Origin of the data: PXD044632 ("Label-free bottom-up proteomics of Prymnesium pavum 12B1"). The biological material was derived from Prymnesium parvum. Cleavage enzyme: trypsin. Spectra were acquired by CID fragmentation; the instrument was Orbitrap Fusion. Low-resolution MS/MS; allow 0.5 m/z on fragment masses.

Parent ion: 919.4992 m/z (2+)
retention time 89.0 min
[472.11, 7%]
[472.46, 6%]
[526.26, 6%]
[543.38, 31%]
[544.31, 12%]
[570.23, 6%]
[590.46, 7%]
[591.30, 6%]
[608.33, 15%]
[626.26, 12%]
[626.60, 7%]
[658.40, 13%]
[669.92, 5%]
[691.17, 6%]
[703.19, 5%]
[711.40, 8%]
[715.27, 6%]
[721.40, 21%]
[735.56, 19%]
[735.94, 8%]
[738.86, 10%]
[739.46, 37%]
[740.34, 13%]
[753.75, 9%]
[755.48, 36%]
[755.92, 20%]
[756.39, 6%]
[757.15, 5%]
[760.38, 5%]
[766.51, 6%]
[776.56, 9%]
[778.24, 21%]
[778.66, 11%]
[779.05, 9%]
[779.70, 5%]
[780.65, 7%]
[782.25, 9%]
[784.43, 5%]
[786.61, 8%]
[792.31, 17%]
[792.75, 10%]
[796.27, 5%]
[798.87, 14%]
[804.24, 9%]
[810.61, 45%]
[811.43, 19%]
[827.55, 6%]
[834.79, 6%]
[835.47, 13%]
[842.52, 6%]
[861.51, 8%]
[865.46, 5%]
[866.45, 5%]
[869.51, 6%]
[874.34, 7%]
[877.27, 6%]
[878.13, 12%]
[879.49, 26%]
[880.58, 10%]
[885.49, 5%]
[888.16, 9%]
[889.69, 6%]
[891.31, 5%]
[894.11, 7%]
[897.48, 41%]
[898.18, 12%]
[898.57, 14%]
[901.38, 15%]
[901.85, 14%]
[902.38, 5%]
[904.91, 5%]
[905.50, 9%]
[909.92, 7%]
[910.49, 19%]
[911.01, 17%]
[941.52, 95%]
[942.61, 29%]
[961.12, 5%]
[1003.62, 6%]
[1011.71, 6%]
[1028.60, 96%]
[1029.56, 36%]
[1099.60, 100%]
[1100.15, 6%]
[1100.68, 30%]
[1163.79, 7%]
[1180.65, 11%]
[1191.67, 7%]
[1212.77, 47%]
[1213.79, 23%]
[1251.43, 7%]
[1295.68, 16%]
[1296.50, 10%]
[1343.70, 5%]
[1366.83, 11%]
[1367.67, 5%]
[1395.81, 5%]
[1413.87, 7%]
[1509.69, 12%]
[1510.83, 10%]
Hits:
* AGLSPSLIASPSVDAPISR | 99%
PTMs: none; Molecular formula: C80H136N22O27; Calculated monoisotopic mass: 1836.9945 Da; Precursor mass error: -5.8 ppm; Intensity explained: 60%; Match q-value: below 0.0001; Source protein: LamG-like jellyroll fold domain-containing protein (AB1Y20_022121, A0AB34JEY6); Taxon: Prymnesium parvum; Order not fixed by the main ion series: A1-L3, P5-L7, P11-V13, P16-R19
Annotation:
- y4, 472.46
- y5-NH3, 526.26
- y5, 543.38
- y5 13C, 544.31
- b7-H2O, 608.33
- b7, 626.26
- y6, 658.40
- a8, 711.40
- b8-H2O, 721.40
- b8, 739.46
- b8 13C, 740.34
- y15++, 755.48
- y16++, 798.87
- b9, 810.61
- b9 13C, 811.43
- y8-NH3, 827.55
- a10, 869.51
- b10-H2O, 879.49
- b10-H2O 13C, 880.58
- b10, 897.48
- p-H2O++, 910.49
- y9, 941.52
- y9 13C, 942.61
- y10, 1028.60
- y10 13C, 1029.56
- y11, 1099.60
- b13, 1180.65
- y12, 1212.77
- y12 13C, 1213.79
- b14, 1295.68
- b14 13C, 1296.50
- b15, 1366.83
- b15 13C, 1367.67
- y14-NH3, 1395.81